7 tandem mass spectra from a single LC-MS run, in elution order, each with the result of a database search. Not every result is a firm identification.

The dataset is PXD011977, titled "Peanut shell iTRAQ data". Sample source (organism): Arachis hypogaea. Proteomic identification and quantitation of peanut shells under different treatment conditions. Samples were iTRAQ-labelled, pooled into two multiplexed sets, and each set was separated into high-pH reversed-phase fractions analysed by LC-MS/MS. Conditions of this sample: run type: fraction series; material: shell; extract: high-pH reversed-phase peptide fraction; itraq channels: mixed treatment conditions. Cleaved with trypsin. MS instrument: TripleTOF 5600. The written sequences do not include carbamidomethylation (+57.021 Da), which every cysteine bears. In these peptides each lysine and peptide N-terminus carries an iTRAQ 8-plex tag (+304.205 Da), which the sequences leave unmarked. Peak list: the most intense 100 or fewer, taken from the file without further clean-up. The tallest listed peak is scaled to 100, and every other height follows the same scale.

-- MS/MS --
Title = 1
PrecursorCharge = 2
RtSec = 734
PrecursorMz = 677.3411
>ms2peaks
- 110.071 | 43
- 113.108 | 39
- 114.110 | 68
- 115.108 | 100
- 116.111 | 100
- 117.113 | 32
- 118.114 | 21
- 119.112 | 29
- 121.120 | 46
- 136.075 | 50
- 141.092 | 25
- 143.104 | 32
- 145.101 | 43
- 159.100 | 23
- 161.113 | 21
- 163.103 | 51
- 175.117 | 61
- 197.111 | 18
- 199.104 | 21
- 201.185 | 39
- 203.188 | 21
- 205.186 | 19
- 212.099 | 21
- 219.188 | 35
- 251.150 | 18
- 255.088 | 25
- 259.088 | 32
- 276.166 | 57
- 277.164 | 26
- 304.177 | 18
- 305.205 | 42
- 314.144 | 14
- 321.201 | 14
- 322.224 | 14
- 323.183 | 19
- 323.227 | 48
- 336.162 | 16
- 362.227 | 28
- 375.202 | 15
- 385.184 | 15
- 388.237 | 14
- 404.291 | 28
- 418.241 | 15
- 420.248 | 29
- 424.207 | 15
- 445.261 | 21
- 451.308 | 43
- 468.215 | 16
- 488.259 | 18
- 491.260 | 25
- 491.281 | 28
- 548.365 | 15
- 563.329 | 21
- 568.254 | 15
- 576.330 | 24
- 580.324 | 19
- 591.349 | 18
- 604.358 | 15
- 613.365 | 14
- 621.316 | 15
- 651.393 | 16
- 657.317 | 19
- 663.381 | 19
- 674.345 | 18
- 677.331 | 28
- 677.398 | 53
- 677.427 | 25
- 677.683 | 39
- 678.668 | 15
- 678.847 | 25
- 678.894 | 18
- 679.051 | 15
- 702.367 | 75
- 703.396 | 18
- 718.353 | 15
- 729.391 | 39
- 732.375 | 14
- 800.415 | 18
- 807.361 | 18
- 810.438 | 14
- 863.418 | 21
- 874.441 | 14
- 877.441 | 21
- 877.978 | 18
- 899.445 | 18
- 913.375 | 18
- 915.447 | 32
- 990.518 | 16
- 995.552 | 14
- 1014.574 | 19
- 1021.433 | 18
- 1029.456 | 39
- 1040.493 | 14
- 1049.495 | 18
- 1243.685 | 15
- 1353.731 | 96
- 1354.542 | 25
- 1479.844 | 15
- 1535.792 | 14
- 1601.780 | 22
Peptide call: no confident match

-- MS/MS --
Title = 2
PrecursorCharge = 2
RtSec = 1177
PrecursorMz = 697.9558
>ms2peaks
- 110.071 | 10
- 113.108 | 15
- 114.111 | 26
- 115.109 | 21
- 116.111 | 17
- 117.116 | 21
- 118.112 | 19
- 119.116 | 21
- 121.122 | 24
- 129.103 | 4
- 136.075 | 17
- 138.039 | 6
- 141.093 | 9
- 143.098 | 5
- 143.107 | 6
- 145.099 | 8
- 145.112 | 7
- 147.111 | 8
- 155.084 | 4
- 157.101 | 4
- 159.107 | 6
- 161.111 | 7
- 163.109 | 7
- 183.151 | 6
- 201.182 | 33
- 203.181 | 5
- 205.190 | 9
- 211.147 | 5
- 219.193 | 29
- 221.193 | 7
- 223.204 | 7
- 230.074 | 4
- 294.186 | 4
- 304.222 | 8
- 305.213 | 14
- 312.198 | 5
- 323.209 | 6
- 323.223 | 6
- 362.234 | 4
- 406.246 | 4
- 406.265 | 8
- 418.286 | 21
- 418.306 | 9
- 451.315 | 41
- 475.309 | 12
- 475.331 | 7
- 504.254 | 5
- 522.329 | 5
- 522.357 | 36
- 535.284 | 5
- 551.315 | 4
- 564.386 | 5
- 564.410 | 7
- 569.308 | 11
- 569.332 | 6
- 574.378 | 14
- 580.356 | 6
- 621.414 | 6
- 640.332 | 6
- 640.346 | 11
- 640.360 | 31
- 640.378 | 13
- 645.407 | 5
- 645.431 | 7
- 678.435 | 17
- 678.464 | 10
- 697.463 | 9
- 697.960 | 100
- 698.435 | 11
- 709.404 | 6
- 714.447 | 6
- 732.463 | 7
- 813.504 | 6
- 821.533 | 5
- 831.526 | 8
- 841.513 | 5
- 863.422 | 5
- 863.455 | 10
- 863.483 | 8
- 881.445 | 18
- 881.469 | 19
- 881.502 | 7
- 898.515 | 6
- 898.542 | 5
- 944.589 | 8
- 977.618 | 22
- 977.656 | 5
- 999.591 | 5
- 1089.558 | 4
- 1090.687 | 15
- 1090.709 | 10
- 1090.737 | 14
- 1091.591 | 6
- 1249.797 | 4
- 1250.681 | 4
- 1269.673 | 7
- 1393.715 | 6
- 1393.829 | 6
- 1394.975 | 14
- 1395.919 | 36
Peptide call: IGVASVIK
Posterior probability: 85%
Calculated monoisotopic mass: 1393.9118 Da
Backbone bonds with an ion: 7 of 7
Stretches of unproven order: none
Identified fragments:
- precursor(2+), 697.960
- y1, 451.315
- reporter ion, 114.111
- reporter ion, 121.122
- y7, 977.618
- reporter ion, 115.109
- reporter ion, 119.116
- b1, 418.286
- reporter ion, 117.116
- reporter ion, 118.112
- reporter ion, 116.111
- reporter ion, 113.108
- b3, 574.378
- b2, 475.309
- b6, 831.526
- b7, 944.589
- b5, 732.463
- y2, 564.410
- b4, 645.431
- b6-H2O, 813.504
- b5-H2O, 714.447
- y5, 821.533

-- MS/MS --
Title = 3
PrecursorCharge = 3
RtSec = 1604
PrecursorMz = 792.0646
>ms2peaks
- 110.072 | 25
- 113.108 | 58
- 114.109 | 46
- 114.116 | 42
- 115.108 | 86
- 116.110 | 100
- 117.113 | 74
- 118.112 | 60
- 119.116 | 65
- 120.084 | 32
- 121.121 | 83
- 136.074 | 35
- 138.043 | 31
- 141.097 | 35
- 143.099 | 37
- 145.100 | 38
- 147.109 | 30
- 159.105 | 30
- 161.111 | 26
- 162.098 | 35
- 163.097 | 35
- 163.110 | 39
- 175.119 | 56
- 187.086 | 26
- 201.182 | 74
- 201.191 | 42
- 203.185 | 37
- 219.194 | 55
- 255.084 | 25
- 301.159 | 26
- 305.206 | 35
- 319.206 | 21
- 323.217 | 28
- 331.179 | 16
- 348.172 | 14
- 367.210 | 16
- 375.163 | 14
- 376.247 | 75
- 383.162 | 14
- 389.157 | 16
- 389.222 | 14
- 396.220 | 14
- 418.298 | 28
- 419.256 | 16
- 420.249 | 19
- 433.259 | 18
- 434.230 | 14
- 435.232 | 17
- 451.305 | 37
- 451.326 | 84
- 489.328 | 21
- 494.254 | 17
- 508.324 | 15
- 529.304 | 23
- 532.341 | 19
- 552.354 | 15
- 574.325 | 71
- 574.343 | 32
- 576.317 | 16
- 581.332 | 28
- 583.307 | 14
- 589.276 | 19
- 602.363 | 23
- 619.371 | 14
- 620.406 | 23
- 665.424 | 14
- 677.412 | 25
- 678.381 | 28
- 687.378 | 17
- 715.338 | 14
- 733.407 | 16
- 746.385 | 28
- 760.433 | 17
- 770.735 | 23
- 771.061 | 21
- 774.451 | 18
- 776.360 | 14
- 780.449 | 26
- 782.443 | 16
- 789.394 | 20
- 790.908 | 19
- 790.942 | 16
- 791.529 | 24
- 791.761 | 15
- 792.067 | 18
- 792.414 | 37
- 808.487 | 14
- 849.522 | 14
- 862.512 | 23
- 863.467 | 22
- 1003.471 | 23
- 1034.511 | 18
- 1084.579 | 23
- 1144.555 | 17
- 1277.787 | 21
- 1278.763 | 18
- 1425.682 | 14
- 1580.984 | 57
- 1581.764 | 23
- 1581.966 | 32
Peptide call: AITSADRFEM(+15.99)WGDGLQTR
Posterior probability: 90%
Calculated monoisotopic mass: 2373.1690 Da
Backbone bonds with an ion: 7 of 17
Stretches of unproven order: T3-S4, A5-D6, R7-W11, G12-D13, G14-T17
Identified fragments:
- reporter ion, 116.110
- reporter ion, 115.108
- reporter ion, 121.121
- b1, 376.247
- reporter ion, 117.113
- y5, 574.325
- reporter ion, 119.116
- reporter ion, 118.112
- reporter ion, 113.108
- y1, 175.119
- reporter ion, 114.109
- reporter ion, 114.116
- y7, 746.385
- b4, 677.412
- b6, 863.467
- b2, 489.328
- b10-NH3, 1425.682

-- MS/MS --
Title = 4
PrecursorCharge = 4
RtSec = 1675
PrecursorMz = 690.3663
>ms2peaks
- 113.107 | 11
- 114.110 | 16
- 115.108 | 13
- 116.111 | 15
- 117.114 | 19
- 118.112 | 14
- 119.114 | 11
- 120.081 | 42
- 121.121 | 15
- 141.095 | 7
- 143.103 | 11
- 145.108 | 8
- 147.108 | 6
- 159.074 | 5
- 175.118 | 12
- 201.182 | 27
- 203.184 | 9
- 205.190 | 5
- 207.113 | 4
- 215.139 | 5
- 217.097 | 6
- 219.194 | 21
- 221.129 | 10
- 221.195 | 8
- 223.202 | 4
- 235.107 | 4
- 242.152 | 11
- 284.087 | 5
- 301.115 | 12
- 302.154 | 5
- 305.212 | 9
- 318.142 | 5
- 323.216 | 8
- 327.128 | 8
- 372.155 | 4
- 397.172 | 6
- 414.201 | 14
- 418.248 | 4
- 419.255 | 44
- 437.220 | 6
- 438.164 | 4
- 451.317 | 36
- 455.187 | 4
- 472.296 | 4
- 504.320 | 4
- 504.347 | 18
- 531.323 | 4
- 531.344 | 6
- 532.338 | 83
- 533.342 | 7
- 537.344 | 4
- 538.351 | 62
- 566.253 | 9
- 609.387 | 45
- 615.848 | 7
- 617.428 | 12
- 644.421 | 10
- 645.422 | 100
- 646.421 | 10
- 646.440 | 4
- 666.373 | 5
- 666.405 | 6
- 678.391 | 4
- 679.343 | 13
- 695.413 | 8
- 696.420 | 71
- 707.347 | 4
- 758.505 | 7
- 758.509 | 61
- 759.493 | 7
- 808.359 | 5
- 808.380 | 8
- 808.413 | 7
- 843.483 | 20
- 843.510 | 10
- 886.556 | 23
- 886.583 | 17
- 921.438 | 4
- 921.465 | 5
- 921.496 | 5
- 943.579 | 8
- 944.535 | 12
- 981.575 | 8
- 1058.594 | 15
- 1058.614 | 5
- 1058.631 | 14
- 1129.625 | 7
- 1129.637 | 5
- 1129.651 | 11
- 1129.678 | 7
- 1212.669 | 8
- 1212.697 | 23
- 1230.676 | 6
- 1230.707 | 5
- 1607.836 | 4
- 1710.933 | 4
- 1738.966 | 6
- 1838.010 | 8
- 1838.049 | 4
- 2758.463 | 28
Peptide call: EKDEREETLVLEIEFDR
Posterior probability: 90%
Calculated monoisotopic mass: 2757.4646 Da
Backbone bonds with an ion: 8 of 16
Stretches of unproven order: E1-D3, E4-L9, F15-D16
Identified fragments:
- precursor, 2758.463
- reporter ion, 117.114
- reporter ion, 114.110
- reporter ion, 116.111
- reporter ion, 121.121
- reporter ion, 118.112
- y5, 679.343
- reporter ion, 115.108
- y1, 175.118
- reporter ion, 113.107
- reporter ion, 119.114
- y4, 566.253
- cleaved tag, 305.212
- y6, 808.380
- b3, 981.575
- b10, 1838.010
- b9, 1738.966
- y3, 437.220
- y7, 921.465
- b8-H2O, 1607.836
- a9, 1710.933

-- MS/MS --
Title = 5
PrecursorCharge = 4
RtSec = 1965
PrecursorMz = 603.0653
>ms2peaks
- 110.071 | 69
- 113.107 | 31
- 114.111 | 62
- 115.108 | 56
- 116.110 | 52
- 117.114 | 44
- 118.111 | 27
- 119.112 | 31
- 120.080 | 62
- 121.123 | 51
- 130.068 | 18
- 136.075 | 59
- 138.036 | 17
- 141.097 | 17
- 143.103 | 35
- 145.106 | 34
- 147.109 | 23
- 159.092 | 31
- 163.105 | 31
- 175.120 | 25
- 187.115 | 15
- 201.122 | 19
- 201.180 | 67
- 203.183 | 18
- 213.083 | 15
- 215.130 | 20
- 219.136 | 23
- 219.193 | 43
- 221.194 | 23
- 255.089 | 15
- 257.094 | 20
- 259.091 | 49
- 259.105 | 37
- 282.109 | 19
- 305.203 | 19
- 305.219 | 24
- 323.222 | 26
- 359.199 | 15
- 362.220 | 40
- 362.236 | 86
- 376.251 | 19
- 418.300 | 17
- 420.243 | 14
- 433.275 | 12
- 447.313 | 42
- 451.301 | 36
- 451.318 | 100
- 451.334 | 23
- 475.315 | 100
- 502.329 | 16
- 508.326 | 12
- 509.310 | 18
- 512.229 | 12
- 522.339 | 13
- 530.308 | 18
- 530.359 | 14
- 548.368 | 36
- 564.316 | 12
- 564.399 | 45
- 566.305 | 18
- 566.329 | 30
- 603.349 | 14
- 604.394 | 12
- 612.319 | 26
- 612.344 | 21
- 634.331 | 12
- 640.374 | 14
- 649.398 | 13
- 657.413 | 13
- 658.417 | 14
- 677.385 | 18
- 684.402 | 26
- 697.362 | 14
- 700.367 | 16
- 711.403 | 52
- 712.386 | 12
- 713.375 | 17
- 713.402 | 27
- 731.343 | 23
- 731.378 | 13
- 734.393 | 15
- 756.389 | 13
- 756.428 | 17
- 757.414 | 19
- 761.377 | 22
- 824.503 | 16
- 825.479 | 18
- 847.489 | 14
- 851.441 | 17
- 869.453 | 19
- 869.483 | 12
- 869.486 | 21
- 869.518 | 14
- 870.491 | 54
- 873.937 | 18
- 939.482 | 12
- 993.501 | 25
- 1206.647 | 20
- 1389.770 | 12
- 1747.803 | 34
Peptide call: GPAFGMAGVHVDGMDVLK
Posterior probability: 55%
Identified fragments:
- y1, 451.318
- b1, 362.236
- Imm-H, 110.071
- reporter ion, 114.111
- reporter ion, 115.108
- reporter ion, 116.110
- reporter ion, 121.123
- y2, 564.399
- reporter ion, 117.114
- reporter ion, 119.112
- reporter ion, 113.107
- reporter ion, 118.111
- b8, 993.501
- b4, 677.385
- b12-H2O(2+), 713.375
- a3, 502.329
- y10-NH3(2+), 700.367
- a4, 649.398

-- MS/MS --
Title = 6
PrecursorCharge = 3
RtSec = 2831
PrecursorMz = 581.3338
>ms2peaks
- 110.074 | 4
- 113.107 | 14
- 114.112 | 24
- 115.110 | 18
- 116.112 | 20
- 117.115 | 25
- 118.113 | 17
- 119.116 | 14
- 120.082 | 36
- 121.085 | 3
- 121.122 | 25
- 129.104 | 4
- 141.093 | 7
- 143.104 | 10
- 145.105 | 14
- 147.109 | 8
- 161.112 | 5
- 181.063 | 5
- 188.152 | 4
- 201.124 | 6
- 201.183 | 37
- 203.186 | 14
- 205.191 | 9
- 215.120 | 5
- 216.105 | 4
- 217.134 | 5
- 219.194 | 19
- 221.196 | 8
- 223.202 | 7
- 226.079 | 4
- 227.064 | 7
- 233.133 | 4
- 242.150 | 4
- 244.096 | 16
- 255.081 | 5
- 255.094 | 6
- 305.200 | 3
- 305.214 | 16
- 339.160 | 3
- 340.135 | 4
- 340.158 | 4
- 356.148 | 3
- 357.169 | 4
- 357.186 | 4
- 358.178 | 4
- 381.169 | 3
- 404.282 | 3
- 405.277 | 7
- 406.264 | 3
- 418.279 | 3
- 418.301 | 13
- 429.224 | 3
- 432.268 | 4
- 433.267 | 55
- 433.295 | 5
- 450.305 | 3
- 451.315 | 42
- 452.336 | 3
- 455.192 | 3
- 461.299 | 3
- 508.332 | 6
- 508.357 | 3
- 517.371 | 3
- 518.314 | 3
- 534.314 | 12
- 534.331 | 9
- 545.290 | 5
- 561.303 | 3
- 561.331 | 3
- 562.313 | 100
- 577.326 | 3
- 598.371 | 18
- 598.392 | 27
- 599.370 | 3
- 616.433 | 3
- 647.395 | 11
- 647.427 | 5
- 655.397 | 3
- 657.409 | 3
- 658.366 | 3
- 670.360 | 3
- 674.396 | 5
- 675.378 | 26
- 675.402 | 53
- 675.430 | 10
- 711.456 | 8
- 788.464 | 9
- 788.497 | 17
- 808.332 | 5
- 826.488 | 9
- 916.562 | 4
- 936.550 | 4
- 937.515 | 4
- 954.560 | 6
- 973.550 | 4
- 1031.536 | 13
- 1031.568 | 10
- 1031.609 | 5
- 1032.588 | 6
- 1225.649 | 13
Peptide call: QELIQDLFK
Posterior probability: 99%
Calculated monoisotopic mass: 1741.0235 Da
Backbone bonds with an ion: 8 of 8
Stretches of unproven order: none
Identified fragments:
- b2, 562.313
- b1, 433.267
- b3, 675.402
- y1, 451.315
- y2, 598.392
- reporter ion, 121.122
- reporter ion, 117.115
- reporter ion, 114.112
- reporter ion, 116.112
- reporter ion, 115.110
- b4, 788.497
- reporter ion, 118.113
- int. QD, 244.096
- cleaved tag, 305.214
- reporter ion, 119.116
- reporter ion, 113.107
- a2, 534.314
- a3, 647.395
- b6, 1031.568
- y4, 826.488
- y6(2+), 534.331
- y3, 711.456
- a1, 405.277
- y5, 954.560
- b2-NH3, 545.290
- y5-NH3, 937.515
- y5-H2O, 936.550
- int. IQ, 242.150
- y8(2+), 655.397
- b3-NH3, 658.366

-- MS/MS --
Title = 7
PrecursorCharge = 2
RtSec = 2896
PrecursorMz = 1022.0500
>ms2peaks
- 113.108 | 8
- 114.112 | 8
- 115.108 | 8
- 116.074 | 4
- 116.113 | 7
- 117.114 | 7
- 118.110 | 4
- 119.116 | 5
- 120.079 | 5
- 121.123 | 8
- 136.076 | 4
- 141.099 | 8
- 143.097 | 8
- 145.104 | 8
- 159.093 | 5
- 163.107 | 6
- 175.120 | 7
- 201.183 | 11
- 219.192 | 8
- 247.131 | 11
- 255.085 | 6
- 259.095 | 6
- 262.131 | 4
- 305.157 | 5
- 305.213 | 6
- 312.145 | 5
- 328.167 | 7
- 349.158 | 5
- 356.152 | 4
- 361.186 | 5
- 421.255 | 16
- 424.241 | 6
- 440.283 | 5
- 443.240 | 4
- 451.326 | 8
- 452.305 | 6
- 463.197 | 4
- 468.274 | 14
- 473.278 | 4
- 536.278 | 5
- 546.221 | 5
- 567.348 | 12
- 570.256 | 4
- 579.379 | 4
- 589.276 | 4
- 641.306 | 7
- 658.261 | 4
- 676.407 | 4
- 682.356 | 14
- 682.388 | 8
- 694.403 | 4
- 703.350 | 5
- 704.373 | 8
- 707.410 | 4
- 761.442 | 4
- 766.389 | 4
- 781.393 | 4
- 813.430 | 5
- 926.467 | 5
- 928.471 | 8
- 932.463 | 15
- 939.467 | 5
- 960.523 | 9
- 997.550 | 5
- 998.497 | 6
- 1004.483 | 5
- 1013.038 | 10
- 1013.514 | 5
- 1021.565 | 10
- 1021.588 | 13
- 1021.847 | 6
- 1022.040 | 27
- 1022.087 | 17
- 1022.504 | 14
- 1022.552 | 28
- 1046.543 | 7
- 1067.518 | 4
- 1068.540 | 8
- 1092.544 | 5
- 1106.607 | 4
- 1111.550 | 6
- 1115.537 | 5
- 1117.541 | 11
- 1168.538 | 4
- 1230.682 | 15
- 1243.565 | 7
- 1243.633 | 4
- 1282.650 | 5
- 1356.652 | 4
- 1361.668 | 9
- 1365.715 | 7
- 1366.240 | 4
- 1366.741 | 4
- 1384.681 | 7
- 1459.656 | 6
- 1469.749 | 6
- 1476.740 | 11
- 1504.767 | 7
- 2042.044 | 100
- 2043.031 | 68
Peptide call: YVDMIANPEVADVFR
Posterior probability: 99%
Calculated monoisotopic mass: 2042.0450 Da
Backbone bonds with an ion: 8 of 14
Stretches of unproven order: I5-A6, N7-A11, V13-F14
Identified fragments:
- precursor(2+), 1022.040
- y3, 421.255
- b1, 468.274
- b2, 567.348
- y13, 1476.740
- precursor-H2O(2+), 1013.038
- y12, 1361.668
- reporter ion, 115.108
- reporter ion, 121.123
- reporter ion, 114.112
- reporter ion, 113.108
- b3, 682.388
- y1, 175.120
- y9, 1046.543
- reporter ion, 117.114
- reporter ion, 116.113
- cleaved tag, 305.213
- b6, 997.550
- precursor-NH3(2+), 1013.514
- reporter ion, 119.116
- y2-NH3, 305.157
- y4, 536.278
- b4, 813.430
- a1, 440.283
- Imm-Y, 136.076
- reporter ion, 118.110